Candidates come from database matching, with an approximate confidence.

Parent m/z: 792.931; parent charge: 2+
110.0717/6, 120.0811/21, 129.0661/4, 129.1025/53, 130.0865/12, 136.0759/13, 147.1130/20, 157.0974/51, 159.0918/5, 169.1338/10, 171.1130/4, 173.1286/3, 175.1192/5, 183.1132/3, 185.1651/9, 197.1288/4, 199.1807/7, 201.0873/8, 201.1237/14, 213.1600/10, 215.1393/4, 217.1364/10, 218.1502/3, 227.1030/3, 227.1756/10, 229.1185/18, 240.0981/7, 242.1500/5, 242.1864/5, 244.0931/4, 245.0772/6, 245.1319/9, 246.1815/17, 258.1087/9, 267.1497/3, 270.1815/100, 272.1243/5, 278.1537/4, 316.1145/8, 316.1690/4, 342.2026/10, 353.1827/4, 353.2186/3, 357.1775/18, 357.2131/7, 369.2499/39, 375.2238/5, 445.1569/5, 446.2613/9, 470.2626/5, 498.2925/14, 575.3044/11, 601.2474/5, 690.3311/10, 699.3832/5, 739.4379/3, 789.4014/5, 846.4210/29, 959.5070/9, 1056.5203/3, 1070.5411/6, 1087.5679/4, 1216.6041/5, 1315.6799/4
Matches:
1) (carb)-IIVEQLGVDEAEVK: 90%
Modifications: carbamylation on the N-terminus
Bond coverage: 13 of 13
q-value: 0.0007
Order not fixed by the main ion series: none
Fragment assignments: a1 at 129.10, y1-NH3 at 130.09, y1 at 147.11, b1 at 157.10, LG internal at 171.11, IV-CO internal at 185.17, EA internal at 201.09, VE-CO internal at 201.12, IV internal at 213.16, VE internal at 229.12, EQ-H2O internal at 240.10, QL internal at 242.15, a2 at 242.19, DE internal at 245.08, y2 at 246.18, EQ internal at 258.11, b2 at 270.18, GVD internal at 272.12, DEA internal at 316.11, IVE internal at 342.20, VEQ internal at 357.18, y3-H2O at 357.21, b3 at 369.25, y3 at 375.22, DEAE internal at 445.16, y4 at 446.26, IVEQ internal at 470.26, b4 at 498.29, y5 at 575.30, y6 at 690.33, b6 at 739.44, y7 at 789.40, y8 at 846.42, y9 at 959.51, y10-NH3 at 1070.54, y10 at 1087.57, y11 at 1216.60, y12 at 1315.68

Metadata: The biological source of the sample is Vibrio anguillarum. Digestion: trypsin. For these measurements the instrument was Q Exactive and fragmentation was done by HCD.